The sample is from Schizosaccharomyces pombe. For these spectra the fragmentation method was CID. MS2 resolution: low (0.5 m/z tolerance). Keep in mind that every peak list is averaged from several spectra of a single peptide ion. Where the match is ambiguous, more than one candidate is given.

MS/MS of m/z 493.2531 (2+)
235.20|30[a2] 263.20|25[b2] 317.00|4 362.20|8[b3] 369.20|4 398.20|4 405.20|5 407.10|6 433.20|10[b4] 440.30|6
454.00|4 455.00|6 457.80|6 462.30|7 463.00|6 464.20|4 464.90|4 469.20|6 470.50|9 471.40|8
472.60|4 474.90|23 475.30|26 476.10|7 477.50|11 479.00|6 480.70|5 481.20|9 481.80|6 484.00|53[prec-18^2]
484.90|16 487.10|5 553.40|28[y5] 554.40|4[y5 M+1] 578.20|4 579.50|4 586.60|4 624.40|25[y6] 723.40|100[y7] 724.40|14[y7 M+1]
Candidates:
- YVVAGYEGK, 90%
Mods: none
Elemental formula: C46H68N10O14
Calculated monoisotopic mass: 984.4916 Da
Explained intensity: 58%
Species: Schizosaccharomyces pombe